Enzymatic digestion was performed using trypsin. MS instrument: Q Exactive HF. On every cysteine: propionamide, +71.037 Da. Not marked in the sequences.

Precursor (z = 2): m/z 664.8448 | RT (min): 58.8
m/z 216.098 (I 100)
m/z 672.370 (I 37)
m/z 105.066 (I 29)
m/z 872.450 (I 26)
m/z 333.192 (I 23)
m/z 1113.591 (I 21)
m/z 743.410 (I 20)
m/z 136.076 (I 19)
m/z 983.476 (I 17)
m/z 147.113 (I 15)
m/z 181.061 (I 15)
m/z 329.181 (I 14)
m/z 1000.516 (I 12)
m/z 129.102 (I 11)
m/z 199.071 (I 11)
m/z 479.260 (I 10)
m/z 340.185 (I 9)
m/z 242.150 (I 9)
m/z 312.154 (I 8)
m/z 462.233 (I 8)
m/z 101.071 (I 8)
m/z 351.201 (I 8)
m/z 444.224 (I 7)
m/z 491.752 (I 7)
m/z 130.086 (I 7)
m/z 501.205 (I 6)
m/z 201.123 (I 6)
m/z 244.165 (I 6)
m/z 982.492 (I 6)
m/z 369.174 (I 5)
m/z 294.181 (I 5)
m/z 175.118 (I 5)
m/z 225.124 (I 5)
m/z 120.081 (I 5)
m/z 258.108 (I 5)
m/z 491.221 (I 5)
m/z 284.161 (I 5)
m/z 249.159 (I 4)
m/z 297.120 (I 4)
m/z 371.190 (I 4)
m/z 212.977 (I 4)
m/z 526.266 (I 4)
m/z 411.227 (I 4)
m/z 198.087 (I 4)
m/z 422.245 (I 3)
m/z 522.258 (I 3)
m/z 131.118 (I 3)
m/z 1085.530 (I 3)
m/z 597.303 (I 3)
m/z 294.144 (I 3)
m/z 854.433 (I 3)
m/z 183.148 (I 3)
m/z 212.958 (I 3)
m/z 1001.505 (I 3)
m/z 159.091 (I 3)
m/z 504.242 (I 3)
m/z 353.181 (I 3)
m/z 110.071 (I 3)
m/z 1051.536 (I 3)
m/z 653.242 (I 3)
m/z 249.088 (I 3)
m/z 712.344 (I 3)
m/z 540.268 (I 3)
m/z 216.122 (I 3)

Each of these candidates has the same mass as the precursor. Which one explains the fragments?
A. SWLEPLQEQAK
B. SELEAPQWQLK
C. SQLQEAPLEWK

Answer: C
Totals of matched b and y ions: 3 for A, 1 for B and 10 for C.

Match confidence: 99%
Ion assignments: 216.098 b2, 672.370 y5, 872.450 y7, 333.192 y2, 1113.591 y9, 743.410 y6, 983.476 y8-NH3, 147.113 y1, 329.181 b3, 1000.516 y8, 129.102 y1-H2O, 199.071 b2-NH3, 340.185 internal PLE, 242.150 internal QL, 312.154 b3-NH3, 462.233 y3, 101.071 immonium Q, 444.224 y3-H2O, 491.752 y8-H2O²⁺, 130.086 y1-NH3, 982.492 y8-H2O, 258.108 internal QE, 371.190 internal LQE, 526.266 internal PLEW, 198.087 b2-H2O, 854.433 y7-H2O, 159.091 immonium W, 353.181 internal LQE-H2O